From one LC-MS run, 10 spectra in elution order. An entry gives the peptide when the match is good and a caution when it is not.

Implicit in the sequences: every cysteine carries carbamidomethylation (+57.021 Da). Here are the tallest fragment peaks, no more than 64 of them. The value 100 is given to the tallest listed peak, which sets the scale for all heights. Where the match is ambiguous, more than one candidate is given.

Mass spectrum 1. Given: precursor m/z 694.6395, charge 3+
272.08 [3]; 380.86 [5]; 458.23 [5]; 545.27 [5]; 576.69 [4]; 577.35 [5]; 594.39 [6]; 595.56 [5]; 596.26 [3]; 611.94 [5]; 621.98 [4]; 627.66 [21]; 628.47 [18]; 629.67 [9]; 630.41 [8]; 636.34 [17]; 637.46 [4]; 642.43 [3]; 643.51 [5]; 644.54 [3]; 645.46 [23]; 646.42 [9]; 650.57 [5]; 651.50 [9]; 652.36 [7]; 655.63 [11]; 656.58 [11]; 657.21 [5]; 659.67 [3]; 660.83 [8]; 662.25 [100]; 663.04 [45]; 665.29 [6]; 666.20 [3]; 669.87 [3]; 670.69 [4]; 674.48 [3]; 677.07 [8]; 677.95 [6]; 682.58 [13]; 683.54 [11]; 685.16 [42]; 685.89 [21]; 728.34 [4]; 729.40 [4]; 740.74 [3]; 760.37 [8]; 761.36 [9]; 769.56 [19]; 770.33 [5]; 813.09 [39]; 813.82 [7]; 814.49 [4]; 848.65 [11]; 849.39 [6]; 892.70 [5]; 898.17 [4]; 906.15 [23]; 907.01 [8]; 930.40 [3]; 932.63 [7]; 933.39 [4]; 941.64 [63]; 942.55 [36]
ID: AEADASGNLTKES(+79.97)PDTNGPK (probable)
Order taken from the database: A1-E2, G7-L9, K11-E12, P14-K20
Labelled peaks: y7 at 728.34 | y11(2+) at 627.66 | y14(2+) at 769.56 | y15(2+) at 813.09 | y16(2+) at 848.65 | y17(2+) at 906.15 | y18(2+) at 941.64 | b3 at 272.08 | b5 at 458.23 | b6 at 545.27 | b10 at 930.40 | b12(2+) at 594.39 | y14-H2O(2+) at 760.37 | prec-H3PO4(3+) at 662.25

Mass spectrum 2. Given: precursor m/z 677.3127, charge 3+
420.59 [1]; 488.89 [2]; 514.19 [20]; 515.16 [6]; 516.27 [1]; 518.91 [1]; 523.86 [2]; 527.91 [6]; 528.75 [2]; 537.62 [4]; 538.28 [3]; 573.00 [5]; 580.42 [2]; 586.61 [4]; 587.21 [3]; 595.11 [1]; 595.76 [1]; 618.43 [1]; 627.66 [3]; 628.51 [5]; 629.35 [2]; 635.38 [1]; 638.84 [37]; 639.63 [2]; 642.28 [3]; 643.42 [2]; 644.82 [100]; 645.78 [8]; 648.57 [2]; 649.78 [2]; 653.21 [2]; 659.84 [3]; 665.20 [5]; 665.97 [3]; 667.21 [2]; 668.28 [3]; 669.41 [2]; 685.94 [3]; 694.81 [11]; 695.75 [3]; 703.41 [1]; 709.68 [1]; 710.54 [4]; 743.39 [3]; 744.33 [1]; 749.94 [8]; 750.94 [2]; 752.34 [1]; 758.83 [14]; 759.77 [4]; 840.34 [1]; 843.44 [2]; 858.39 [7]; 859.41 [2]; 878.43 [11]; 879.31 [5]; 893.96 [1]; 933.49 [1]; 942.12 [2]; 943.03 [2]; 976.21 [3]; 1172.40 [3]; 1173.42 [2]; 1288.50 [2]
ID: TPGPPSSQGS(+79.97)PVDTQPAAQK (possible); T(+79.97)PGPPSSQGSPVDTQPAAQK (unlikely)
Labelled peaks (best match): y5 at 514.19 | y6 at 642.28 | y7 at 743.39 | y8 at 858.39 | y10(2+) at 527.91 | b10 at 976.21 | b12 at 1172.40 | b14-H2O(2+) at 685.94 | b15-H2O(2+) at 749.94 | b14(2+) or y13-H2O(2+) at 694.81 | b15(2+) or b16-H3PO4(2+) at 758.83 | b18(2+) or b10-H3PO4 at 878.43 | prec-H3PO4(3+) at 644.82 | y5 isotope at 515.16 | y7 isotope at 744.33 | y8 isotope at 859.41 | b12 isotope at 1173.42

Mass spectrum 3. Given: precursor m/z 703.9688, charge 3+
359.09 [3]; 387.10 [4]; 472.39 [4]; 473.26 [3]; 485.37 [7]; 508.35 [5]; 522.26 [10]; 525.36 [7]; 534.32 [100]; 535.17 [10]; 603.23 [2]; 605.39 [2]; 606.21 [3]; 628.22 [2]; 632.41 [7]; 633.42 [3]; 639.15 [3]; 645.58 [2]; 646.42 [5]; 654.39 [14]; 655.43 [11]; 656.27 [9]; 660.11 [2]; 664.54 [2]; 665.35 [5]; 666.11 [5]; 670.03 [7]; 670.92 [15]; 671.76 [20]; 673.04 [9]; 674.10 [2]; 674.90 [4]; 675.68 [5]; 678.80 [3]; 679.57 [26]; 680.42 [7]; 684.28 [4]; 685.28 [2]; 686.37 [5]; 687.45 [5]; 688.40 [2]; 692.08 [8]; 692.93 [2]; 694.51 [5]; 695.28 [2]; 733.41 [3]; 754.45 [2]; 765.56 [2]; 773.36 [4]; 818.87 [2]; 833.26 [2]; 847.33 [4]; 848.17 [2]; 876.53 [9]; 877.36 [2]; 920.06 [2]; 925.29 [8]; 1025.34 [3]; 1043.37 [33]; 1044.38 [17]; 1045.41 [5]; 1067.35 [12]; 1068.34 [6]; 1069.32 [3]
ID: ASLSPM(+15.99)DEPVPDSES(+79.97)PVEK (probable); ASLSPM(+15.99)DEPVPDS(+79.97)ESPVEK (unlikely)
Order taken from the database: A1-L3, P5-M6, D7-E8, P9-V10, P11-E14, P16-K19
Labelled peaks (best match): y4 at 472.39 | y5 at 639.15 | y9 at 1067.35 | y9(2+) at 534.32 | y11(2+) at 632.41 | y13(2+) at 754.45 | y15(2+) at 876.53 | y16(2+) at 920.06 | b4 at 359.09 | b8 at 847.33 | b10 at 1043.37 | b10(2+) at 522.26 | y9-H3PO4(2+) at 485.37 | b8 isotope at 848.17 | b10 isotope at 1044.38 | y9 isotope at 1068.34

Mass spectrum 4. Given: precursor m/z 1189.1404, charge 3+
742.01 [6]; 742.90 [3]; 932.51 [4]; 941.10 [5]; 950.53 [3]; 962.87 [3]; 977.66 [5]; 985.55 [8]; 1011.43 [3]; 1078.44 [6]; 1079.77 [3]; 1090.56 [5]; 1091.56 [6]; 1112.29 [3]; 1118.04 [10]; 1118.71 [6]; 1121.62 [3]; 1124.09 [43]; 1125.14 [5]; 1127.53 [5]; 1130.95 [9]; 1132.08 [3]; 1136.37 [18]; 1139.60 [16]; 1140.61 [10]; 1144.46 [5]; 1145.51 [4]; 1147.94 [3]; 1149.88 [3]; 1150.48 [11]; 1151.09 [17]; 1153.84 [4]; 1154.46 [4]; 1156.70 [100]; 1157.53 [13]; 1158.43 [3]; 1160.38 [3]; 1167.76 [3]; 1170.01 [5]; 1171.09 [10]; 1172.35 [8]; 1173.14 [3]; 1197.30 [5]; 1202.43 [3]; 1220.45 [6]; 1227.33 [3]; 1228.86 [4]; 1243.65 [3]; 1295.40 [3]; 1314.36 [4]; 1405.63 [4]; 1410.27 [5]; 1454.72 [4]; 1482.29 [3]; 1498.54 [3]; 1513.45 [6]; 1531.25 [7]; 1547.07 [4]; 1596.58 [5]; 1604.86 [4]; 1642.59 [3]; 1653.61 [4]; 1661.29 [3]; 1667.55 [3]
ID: GQDNQDSSHQESSLQQEAGEDSVS(+79.97)S(+79.97)GETVELK (unlikely); GQDNQDSSHQESSLQQEAGEDSVS(+79.97)SGET(+79.97)VELK (unlikely); GQDNQDSSHQESSLQQEAGEDSVSS(+79.97)GET(+79.97)VELK (unlikely); GQDNQDSSHQESSLQQEAGEDS(+79.97)VSS(+79.97)GETVELK (unlikely)
Labelled peaks (best match): y14 at 1596.58 | y15 at 1667.55 | y17(2+) at 962.87 | y26(2+) at 1454.72 | b18(2+) at 985.55 | b21(2+) at 1136.37 | b30(2+) at 1653.61 | y9-H3PO4 at 1011.43 | y14-H3PO4 at 1498.54 | y20-H2O(2+) at 1118.04 | y26-H3PO4(2+) at 1405.63 | b30-H3PO4(2+) at 1604.86 | b31-H3PO4(2+) at 1661.29 | prec-H3PO4(3+) at 1156.70

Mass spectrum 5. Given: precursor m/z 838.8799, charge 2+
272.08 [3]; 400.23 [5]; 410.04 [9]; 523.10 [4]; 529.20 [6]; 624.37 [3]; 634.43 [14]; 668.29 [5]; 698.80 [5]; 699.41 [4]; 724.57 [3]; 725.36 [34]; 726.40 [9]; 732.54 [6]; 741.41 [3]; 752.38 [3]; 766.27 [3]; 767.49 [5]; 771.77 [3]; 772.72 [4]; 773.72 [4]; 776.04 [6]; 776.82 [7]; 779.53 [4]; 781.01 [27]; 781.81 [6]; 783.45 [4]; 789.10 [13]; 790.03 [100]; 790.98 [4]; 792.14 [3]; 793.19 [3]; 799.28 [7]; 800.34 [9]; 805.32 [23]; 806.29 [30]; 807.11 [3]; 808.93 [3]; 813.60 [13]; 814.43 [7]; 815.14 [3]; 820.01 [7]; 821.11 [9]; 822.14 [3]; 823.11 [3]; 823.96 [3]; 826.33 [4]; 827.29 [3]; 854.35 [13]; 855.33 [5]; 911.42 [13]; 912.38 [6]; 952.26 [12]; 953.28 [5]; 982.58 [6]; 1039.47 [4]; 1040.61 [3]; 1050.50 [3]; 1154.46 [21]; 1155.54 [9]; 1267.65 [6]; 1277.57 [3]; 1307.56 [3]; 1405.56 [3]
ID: GES(+79.97)GEQGERGLKGHR (probable)
Order taken from the database: G1-Q6, R9-R15
Labelled peaks: b6 at 668.29 | b7 at 725.36 | b8 at 854.35 | b10-NH3 at 1050.50 | b13-H3PO4 at 1267.65 | a8 at 826.33 | a10 at 1039.47 | prec-H3PO4(2+) at 790.03 | b7 isotope at 726.40 | b8 isotope at 855.33

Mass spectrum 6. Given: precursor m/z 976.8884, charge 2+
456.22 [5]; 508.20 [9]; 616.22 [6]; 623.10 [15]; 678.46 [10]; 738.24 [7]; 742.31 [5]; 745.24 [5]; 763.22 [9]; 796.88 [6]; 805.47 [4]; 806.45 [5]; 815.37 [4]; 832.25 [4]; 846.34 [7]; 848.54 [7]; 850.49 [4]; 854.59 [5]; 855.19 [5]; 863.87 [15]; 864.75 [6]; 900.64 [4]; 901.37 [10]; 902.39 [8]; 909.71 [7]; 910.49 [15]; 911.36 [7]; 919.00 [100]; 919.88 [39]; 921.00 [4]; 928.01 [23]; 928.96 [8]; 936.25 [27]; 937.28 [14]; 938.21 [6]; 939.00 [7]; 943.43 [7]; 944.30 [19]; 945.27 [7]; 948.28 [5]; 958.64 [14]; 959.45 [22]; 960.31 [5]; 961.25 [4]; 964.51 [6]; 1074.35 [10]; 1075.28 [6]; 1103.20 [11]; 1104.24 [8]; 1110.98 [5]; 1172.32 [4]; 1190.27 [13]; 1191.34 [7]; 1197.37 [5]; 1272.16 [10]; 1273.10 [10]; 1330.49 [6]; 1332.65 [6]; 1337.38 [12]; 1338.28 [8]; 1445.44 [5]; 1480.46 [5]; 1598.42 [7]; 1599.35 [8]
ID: LLQTCFSS(+79.97)PTDDSMDR (probable)
Order taken from the database: P9-T10, S13-R16
Labelled peaks: y4 at 508.20 | y5 at 623.10 | y6 at 738.24 | y8 at 936.25 | y9 at 1103.20 | y10 at 1190.27 | y11 at 1337.38 | y13 at 1598.42 | y14(2+) at 863.87 | b4 at 456.22 | b5 at 616.22 | b6 at 763.22 | b11 at 1330.49 | b12 at 1445.44 | y10-H2O at 1172.32 | b6-H2O at 745.24 | b7-H2O at 832.25 | b10-H2O at 1197.37 | prec-H3PO4(2+) at 928.01 | y8 isotope at 937.28 | y9 isotope at 1104.24 | y10 isotope at 1191.34 | y11 isotope at 1338.28 | y13 isotope at 1599.35

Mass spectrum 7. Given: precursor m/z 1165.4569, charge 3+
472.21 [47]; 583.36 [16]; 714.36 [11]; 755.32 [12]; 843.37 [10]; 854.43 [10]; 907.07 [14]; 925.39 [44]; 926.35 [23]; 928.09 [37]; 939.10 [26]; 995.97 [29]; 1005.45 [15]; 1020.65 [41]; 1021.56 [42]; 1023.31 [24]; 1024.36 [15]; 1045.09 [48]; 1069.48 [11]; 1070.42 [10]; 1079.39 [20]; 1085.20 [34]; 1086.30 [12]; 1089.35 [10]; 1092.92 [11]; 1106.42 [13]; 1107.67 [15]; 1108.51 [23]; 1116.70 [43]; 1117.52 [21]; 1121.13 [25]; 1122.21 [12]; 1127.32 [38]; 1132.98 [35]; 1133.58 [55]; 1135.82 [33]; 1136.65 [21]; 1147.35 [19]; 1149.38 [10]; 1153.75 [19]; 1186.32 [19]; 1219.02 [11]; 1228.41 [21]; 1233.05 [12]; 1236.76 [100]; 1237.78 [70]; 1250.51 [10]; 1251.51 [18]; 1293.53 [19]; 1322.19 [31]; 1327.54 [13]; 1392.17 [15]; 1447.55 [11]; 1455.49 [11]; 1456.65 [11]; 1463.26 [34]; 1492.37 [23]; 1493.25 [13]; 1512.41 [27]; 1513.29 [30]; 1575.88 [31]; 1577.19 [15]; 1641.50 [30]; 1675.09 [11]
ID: GSAES(+79.97)PDEGITTTEGEGECEQT(+79.97)PEELEPVEK (likely); GS(+79.97)AESPDEGITTTEGEGECEQT(+79.97)PEELEPVEK (unlikely)
Labelled peaks (best match): y4 at 472.21 | y6 at 714.36 | y7 at 843.37 | y9 at 1069.48 | y10 at 1250.51 | y17(2+) at 1020.65 | y18(2+) at 1085.20 | y19(2+) at 1135.82 | y20(2+) at 1186.32 | y21(2+) at 1236.76 | y22(2+) at 1293.53 | y26(2+) at 1492.37 | y27(2+) at 1575.88 | b10 at 1023.31 | b14 at 1455.49 | b15 at 1512.41 | b16 at 1641.50 | b26(2+) at 1447.55 | b8-H3PO4 at 755.32 | b10-H3PO4 at 925.39 | b11-H2O at 1106.42 | b12-H3PO4 at 1127.32 | b13-H3PO4 at 1228.41 | b27-H3PO4(2+) at 1463.26 | prec-H3PO4(3+) at 1132.98 | b10-H3PO4 isotope at 926.35 | b10 isotope at 1024.36 | b14 isotope at 1456.65 | b15 isotope at 1513.29

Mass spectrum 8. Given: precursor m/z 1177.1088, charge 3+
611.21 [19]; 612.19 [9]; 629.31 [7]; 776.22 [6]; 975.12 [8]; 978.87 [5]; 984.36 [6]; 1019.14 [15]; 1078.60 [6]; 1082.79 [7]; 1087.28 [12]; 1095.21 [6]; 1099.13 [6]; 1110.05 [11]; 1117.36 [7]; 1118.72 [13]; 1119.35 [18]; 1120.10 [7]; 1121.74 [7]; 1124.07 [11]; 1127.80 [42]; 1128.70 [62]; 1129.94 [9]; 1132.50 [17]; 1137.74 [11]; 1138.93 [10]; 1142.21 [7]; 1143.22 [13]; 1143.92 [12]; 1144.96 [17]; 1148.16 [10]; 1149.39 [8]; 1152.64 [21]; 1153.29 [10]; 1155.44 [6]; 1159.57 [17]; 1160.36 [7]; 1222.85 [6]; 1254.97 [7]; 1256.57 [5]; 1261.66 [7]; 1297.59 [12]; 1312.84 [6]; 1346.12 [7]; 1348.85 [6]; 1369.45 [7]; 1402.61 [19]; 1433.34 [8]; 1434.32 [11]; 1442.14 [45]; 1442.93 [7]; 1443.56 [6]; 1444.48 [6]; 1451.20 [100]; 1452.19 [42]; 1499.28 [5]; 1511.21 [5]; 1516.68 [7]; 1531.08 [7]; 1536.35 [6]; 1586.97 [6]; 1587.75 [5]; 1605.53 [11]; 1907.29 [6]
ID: GASAATGIPLES(+79.97)DEDSNDNDNDLENENCMHTN (possible); GASAATGIPLESDEDS(+79.97)NDNDNDLENENCMHTN (unlikely)
Labelled peaks (best match): y6 at 776.22 | y8 at 1019.14 | y9 at 1148.16 | y13 at 1605.53 | y23(2+) at 1402.61 | y24(2+) at 1451.20 | b8 at 629.31 | b25(2+) at 1312.84 | b27(2+) at 1434.32 | b8-H2O at 611.21 | b12-H2O at 1117.36 | b23-H3PO4(2+) at 1142.21 | b29-H3PO4(2+) at 1531.08 | b8-H2O isotope at 612.19

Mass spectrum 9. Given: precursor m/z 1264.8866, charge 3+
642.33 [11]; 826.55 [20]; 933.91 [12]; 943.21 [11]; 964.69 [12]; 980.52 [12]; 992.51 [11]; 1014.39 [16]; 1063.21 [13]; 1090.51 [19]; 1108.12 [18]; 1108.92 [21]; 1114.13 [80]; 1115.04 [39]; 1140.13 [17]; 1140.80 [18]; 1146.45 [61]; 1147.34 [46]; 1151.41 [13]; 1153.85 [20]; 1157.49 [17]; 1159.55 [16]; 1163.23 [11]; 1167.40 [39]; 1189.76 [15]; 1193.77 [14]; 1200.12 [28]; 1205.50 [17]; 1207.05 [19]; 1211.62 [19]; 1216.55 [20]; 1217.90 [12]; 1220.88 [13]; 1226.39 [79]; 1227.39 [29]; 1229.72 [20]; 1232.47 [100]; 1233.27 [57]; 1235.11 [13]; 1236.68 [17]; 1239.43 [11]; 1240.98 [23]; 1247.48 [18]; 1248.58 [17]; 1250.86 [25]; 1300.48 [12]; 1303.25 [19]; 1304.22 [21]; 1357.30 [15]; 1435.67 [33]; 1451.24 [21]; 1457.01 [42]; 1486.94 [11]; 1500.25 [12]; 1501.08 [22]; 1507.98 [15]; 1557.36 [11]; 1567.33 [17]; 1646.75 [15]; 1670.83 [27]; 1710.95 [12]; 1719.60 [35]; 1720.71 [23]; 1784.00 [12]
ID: LLEPLDLS(+79.97)GGDEDEGEAAGGPRGDNASPS(+79.97)PSGTPLVR (possible); LLEPLDLSGGDEDEGEAAGGPRGDNAS(+79.97)PS(+79.97)PSGTPLVR (unlikely)
Labelled peaks (best match): y6 at 642.33 | y8 at 826.55 | y10 at 1090.51 | y30(2+) at 1500.25 | y33(2+) at 1670.83 | y34(2+) at 1719.60 | y34(3+) at 1146.45 | y35(2+) at 1784.00 | y35(3+) at 1189.76 | y10-H3PO4 at 992.51 | y11-H2O at 1159.55 | y30-H3PO4(2+) at 1451.24 | b24-H3PO4(2+) at 1167.40 | b27-H3PO4(2+) at 1303.25 | b31-H2O(2+) at 1567.33 | y33(3+) or y34-H3PO4(3+) at 1114.13 | prec-H3PO4(3+) at 1232.47

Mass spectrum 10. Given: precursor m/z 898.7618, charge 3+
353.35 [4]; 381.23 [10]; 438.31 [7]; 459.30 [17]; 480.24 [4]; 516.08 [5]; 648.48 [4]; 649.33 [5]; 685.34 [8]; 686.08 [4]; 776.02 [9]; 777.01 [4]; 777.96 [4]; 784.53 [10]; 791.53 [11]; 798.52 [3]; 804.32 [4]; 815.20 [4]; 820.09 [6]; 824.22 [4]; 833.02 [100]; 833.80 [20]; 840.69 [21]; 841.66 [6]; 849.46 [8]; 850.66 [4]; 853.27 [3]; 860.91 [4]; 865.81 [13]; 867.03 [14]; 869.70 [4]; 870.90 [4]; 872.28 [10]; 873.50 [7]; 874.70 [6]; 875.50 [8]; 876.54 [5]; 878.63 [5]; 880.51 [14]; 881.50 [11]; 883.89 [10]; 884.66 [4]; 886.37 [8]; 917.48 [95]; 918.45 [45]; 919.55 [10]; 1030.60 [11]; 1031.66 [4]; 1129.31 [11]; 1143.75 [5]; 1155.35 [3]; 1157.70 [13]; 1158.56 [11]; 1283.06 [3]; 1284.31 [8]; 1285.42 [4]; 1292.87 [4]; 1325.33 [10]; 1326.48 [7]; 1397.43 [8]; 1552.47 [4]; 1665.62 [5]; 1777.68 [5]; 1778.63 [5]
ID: GIPLPT(+79.97)GDTS(+79.97)PEPELLPGDPLPPPK (possible); GIPLPTGDT(+79.97)S(+79.97)PEPELLPGDPLPPPK (unlikely); GIPLPT(+79.97)GDT(+79.97)SPEPELLPGDPLPPPK (unlikely)
Labelled peaks (best match): y4 at 438.31 | y6 at 648.48 | y9 at 917.48 | y9(2+) at 459.30 | y10 at 1030.60 | y11 at 1143.75 | y13(2+) at 685.34 | y15(2+) at 798.52 | y21(2+) at 1157.70 | b4 at 381.23 | b12 at 1325.33 | b15(2+) at 833.02 | b16 at 1777.68 | b21(2+) at 1129.31 | y17-H3PO4(2+) at 883.89 | b16-H3PO4(2+) at 840.69 | b16-H2O(2+) at 880.51 | y9 isotope at 918.45 | y10 isotope at 1031.66 | b12 isotope at 1326.48 | b16 isotope at 1778.63

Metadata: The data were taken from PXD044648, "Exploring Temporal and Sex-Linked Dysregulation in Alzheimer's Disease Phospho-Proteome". This sample is of Mus musculus origin. Global hippocampal phosphoproteome profiling of the 5XFAD familial Alzheimer's disease mouse model versus wild-type mice across three ages (three, six and nine months) with equal numbers of males and females. These runs belong to the nine-month time point. Recorded for this sample: material: hippocampus; time: 9 months of age; extract: TiO2-enriched phosphopeptides. Proteolysis: trypsin. Acquisition: CID on LTQ Orbitrap Elite. Expect fragment mass errors of up to 0.5 m/z.